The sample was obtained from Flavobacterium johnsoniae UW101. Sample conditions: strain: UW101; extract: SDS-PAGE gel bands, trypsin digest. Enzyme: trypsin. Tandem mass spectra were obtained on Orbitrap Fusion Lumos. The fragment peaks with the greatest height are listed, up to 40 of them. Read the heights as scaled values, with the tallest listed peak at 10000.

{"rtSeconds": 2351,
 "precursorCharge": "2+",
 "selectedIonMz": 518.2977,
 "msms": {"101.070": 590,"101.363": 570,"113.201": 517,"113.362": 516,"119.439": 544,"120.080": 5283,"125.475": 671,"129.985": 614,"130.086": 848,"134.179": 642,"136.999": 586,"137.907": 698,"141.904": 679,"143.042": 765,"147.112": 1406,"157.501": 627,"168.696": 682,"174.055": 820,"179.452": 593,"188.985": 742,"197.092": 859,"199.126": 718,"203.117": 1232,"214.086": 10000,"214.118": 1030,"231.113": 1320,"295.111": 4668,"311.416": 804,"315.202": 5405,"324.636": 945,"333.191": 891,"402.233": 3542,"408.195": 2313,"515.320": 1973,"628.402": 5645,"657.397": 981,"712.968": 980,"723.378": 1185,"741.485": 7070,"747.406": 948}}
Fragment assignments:
m/z 147.112: y1 +K
m/z 315.202: y3 +PA
m/z 402.233: y4 +S
m/z 515.320: y5 +L
m/z 628.402: y6 +L
m/z 741.485: y7 +I
m/z 295.111: b2 +FM(ox)
m/z 408.195: b3 +I
m/z 130.086: y1-NH3
m/z 231.113: b2-CH4SO
m/z 657.397: b6-CH4SO
m/z 120.080: imm. F
Top candidate: FM(ox)ILLSPAK (confidence 0.99)
Modified residues: oxidation on M2; Formula: C49H82N10O12S; Precursor error: -2.5 ppm; Intensity explained: 57%; Protein: Branched-chain-amino-acid aminotransferase (Fjoh_4770, A5FAK5); Position in protein: 162-170; Order not shown by the fragments: F1-M2, P7-A8